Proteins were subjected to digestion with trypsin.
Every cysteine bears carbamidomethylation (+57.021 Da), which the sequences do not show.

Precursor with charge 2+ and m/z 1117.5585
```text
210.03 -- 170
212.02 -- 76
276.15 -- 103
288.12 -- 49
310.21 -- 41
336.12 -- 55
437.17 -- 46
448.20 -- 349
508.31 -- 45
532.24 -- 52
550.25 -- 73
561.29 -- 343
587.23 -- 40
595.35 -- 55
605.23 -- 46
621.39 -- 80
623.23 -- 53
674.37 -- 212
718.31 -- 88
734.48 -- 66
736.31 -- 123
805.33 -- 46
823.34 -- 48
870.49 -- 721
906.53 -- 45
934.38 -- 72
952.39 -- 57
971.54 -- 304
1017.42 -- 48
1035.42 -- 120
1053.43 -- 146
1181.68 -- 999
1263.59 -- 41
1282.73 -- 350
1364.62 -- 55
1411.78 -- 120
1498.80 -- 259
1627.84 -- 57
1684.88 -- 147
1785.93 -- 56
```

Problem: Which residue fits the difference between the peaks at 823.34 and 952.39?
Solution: gap=129.05; residue=glutamate (E); residue mass=129.04

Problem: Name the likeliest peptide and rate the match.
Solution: LGYDTGESETPITPVIIGDEK
How sure: 0.99

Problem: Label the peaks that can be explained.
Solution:
276.15 → y2
288.12 → int TGE
310.21 → int PVI
336.12 → int GYD
437.17 → int GYDT
448.20 → y4
508.31 → int PITPV
532.24 → b5-H2O
550.25 → b5
561.29 → y5
595.35 → int PVIIGD
674.37 → y6
718.31 → b7-H2O
736.31 → b7
805.33 → b8-H2O
823.34 → b8
870.49 → y8
934.38 → b9-H2O
952.39 → b9
971.54 → y9
1035.42 → b10-H2O
1053.43 → b10
1181.68 → y11
1263.59 → b12
1282.73 → y12
1364.62 → b13
1411.78 → y13
1498.80 → y14
1627.84 → y15
1684.88 → y16
1785.93 → y17